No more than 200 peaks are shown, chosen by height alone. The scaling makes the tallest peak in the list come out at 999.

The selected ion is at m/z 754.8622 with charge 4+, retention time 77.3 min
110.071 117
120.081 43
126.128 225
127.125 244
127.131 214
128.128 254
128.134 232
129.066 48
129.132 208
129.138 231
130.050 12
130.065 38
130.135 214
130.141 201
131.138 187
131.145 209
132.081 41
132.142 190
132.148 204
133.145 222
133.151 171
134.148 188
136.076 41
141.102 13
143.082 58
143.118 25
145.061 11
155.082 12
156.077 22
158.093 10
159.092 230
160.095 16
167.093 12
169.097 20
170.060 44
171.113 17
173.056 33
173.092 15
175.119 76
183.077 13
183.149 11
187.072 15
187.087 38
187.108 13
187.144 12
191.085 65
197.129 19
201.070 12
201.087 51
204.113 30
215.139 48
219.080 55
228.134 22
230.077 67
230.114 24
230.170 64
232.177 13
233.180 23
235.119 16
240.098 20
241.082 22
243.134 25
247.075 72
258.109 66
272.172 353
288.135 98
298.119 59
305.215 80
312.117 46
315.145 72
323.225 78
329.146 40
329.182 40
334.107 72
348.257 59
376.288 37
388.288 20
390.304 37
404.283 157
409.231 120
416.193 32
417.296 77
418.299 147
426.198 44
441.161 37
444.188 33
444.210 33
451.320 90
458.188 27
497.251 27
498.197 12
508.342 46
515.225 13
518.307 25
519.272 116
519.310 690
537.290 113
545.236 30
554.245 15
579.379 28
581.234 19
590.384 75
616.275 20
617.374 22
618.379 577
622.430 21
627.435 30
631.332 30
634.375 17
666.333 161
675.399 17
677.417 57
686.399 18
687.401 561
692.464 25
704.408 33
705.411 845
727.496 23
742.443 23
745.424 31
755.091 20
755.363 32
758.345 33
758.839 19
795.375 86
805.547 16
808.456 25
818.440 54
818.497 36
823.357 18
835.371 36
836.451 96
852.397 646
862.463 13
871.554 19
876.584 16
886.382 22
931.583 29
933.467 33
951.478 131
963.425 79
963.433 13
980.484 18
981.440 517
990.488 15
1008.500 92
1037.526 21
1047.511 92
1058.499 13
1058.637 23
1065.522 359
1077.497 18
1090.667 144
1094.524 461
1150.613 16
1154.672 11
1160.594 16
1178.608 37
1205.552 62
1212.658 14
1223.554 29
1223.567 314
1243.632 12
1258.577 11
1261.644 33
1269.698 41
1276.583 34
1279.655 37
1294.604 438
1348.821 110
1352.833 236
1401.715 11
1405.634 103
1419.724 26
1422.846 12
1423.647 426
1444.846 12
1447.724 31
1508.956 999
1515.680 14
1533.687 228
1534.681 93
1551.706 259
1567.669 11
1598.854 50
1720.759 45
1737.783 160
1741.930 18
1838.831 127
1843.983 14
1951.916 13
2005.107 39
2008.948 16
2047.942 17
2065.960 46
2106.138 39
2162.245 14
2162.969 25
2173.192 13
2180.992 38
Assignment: [TMTpro]-VDVSMDGGLTWQEAELEGEEQHPR - secure
Theoretical neutral mass: 3015.4205 Da
Error: -0.3 ppm
Matched intensity: 78%
Backbone bonds with an ion: 23 of 23
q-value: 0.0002
Neutral mass: 3015.420 Da
Order not shown by the fragments: none
Marked peaks: Imm-H at 110.071, reporter at 126.128, reporter at 127.125, reporter at 127.131, reporter at 128.128, reporter at 128.134, reporter at 129.132, reporter at 129.138, reporter at 130.135, reporter at 130.141, reporter at 131.138, reporter at 131.145, reporter at 132.142, reporter at 132.148, reporter at 133.145, reporter at 133.151, reporter at 134.148, internal GL-28 at 143.118, internal DG-28 at 145.061, y1-17 at 158.093, Imm-W at 159.092, Imm-W 13C at 160.095, internal VS-18 at 169.097, internal GL at 171.113, internal DG at 173.056, internal EA-28 at 173.092, y1 at 175.119, internal EA-18 at 183.077, internal EG at 187.072, internal VS at 187.108, internal LT-28 at 187.144, internal SM-28 at 191.085, internal LT-18 at 197.129, internal SM-18 at 201.070, internal EA at 201.087, internal LT at 215.139, internal SM at 219.080, internal GGL at 228.134, internal DGG at 230.077, internal QE-28 at 230.114, internal HP at 235.119, internal QE-18 at 240.098, internal EL at 243.134, internal MD at 247.075, internal QE at 258.109, y2 at 272.172, internal TW at 288.135, tag ion at 305.215, internal WQ at 315.145, internal QEA at 329.146, internal GGLT at 329.182, internal SMD at 334.107, a1 at 376.288, b1 at 404.283, y3 at 409.231, internal TWQ at 416.193, internal WQE at 444.188, internal QEAE at 458.188, internal WQEA at 515.225, b2 at 519.310, y4 at 537.290, internal TWQE at 545.236, a3 at 590.384, b3 at 618.379, y5 at 666.333, a4 at 677.417, b4-18 at 687.401, b4 at 705.411, y6 at 795.375, a5 at 808.456, b5-18 at 818.440, y7-17 at 835.371, b5 at 836.451, y7 at 852.397, b6-18 at 933.467, b6 at 951.478, y8-18 at 963.425, y8 at 981.440, b7-18 at 990.488, b7 at 1008.500, a8 at 1037.526, b8-18 at 1047.511, b8 at 1065.522, y9-17 at 1077.497, y9 at 1094.524, a9 at 1150.613, b9-18 at 1160.594, b9 at 1178.608, y10-18 at 1205.552, y10 at 1223.567, b10-18 at 1261.644, y11-18 at 1276.583, b10 at 1279.655, y11 at 1294.604, y12-18 at 1405.634, y12 at 1423.647, b11-18 at 1447.724, y13-18 at 1533.687, y13-18 13C at 1534.681, y13 at 1551.706, y14-17 at 1720.759, y14 at 1737.783, y15 at 1838.831, y16 at 1951.916, y17 at 2008.948, y18-18 at 2047.942, y18 at 2065.960, y19-18 at 2162.969, y19 at 2180.992

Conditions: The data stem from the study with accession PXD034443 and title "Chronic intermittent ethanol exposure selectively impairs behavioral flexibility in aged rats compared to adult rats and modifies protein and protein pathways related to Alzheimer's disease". The biological source of the sample is Rattus norvegicus. Sample details: material: hippocampus; time: young adult (8 weeks old at start); tmt mix: ethanol gavage and water gavage rats; fraction: 12. Protease for the digest: trypsin. The spectra were recorded on Q Exactive HF.